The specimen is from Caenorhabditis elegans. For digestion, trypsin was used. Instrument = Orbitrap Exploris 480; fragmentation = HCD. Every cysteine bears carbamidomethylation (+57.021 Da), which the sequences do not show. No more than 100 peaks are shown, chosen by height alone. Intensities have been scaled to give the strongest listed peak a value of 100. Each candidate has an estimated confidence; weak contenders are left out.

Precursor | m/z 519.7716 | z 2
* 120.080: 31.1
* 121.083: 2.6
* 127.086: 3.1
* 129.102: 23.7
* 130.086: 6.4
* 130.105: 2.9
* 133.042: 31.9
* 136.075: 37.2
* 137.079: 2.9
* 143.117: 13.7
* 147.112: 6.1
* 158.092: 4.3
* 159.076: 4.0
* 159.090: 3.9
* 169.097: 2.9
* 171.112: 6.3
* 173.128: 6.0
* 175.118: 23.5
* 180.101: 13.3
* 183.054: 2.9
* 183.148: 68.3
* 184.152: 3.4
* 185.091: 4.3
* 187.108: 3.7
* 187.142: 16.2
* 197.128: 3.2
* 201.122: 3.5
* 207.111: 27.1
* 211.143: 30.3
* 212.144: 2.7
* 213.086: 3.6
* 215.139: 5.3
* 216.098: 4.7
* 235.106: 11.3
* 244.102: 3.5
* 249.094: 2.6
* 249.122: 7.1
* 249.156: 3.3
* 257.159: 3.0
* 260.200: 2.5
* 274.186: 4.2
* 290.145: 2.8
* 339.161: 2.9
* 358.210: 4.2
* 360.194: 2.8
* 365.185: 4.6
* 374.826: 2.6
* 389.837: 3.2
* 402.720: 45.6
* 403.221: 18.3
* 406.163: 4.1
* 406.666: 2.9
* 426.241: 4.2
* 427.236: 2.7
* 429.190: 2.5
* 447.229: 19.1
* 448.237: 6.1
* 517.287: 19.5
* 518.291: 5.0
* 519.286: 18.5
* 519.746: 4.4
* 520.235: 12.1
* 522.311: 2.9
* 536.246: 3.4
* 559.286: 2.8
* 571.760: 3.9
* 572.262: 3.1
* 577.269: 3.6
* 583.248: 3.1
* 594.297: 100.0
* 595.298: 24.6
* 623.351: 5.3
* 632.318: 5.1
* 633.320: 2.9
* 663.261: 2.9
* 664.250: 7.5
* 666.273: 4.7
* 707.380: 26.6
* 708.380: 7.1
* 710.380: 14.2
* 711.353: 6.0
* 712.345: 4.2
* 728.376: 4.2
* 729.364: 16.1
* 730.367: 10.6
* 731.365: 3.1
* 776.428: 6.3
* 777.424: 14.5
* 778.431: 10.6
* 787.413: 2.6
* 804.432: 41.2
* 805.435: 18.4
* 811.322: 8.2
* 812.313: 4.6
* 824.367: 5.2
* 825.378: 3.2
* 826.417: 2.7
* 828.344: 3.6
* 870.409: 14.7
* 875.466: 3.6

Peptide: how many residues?
9 residues.

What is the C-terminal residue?
Arginine (R).

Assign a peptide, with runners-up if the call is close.
YAPIFSANR
Reliability: firm
Close rivals: none

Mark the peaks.
y1 175.118, y3 360.194, y4 447.229, y5 594.297, y6 707.380, y7 804.432, y7^2 402.720, y8 875.466, b2 235.106, y1-NH3 158.092, y5-NH3 577.269, y7-NH3 787.413, b4-H2O 427.236, a2 207.111, int. SA 159.076, int. AP 169.097, int. PI-CO 183.148, int. PI 211.143, int. PIF 358.210, imm(F) 120.080, imm(Y) 136.075, imm(F) isotope 121.083, imm(Y) isotope 137.079, int. PI-CO isotope 184.152, int. PI isotope 212.144, y7^2 isotope 403.221, y4 isotope 448.237, y5 isotope 595.298, y6 isotope 708.380, y7 isotope 805.435